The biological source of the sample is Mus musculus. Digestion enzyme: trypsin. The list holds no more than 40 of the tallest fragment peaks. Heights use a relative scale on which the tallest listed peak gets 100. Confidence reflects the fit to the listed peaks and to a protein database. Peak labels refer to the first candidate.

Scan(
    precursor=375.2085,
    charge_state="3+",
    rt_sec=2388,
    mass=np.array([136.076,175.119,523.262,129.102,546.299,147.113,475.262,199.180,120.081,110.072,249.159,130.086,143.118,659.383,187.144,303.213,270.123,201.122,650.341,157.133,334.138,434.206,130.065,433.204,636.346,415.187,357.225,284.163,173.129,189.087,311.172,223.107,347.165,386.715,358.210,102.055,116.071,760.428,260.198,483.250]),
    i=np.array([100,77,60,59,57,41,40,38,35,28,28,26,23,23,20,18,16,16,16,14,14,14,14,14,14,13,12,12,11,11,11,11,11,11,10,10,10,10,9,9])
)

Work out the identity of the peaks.
m/z 129.10: y(1)-H2O
m/z 130.09: y(1)-NH3
m/z 136.08: immonium Y
m/z 147.11: y(1)
m/z 249.16: a(2)
m/z 303.21: y(2)
m/z 475.26: y(4)
m/z 546.30: y(5)
m/z 659.38: y(6)
m/z 760.43: y(7)

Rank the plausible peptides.
IYSTLAGN(deam)RK (0.98)

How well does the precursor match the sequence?
That is an error of +0.3 ppm, since the calculated m/z is 375.2084.

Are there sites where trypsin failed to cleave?
Missed cleavage count: 1; located after R9.

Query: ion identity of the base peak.
For m/z 136.076, the assignment is immonium Y: the immonium ion of tyrosine.